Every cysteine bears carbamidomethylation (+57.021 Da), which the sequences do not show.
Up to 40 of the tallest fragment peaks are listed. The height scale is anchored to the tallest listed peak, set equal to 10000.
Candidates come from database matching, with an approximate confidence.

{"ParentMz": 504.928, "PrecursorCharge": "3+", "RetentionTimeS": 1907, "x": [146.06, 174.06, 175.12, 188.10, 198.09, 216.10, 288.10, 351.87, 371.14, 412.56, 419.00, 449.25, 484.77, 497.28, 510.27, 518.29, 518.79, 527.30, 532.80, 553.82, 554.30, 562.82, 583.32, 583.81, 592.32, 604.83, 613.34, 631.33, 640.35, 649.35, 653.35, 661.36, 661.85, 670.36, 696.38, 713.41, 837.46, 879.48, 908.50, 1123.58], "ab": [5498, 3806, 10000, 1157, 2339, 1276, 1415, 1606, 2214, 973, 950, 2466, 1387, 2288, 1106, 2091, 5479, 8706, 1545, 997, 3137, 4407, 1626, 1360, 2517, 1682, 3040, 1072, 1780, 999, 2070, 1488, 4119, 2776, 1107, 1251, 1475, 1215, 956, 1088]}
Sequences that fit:
1. [Acetyl]-MNTAPSRPSPTRR - highly likely, 90%
PTMs: acetylation on the N-terminus
Elemental formula: C61H105N23O20S
Explained intensity: 70%
Protein match: Nuclear receptor coactivator 5 (Ncoa5, Q91W39)
Position in protein: 1-13
Species: Mus musculus
Precursor neutral mass: 1511.762 Da
Order taken from the database: P5-R7, P8-R12
Explained peaks: y1 = 175.12, y6 = 713.41, y9++ = 527.30, y10++ = 562.82, y11++ = 613.34, y12++ = 670.36, b1 = 174.06, b2 = 288.10, y6-NH3 = 696.38, y9-H2O++ = 518.29, y9-NH3++ = 518.79, y10-H2O++ = 553.82, y10-NH3++ = 554.30, y11-NH3++ = 604.83, y12-H2O++ = 661.36, y12-NH3++ = 661.85, b3-H2O = 371.14, a1 = 146.06, internal NT-CO = 188.10, internal NT-H2O = 198.09, internal NT = 216.10

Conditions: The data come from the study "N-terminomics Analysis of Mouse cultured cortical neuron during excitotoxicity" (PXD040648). The sample material stems from Mus musculus. Sample conditions: strain: C57BL/6; material: primary cortical neurons (embryonic, 7 days in vitro); medium: neurobasal medium with B27; extract: N-terminal peptide enrichment (TAILS); fraction: fraction 2. The digest was prepared with trypsin. Fragment spectra were generated by HCD and measured on LTQ Orbitrap.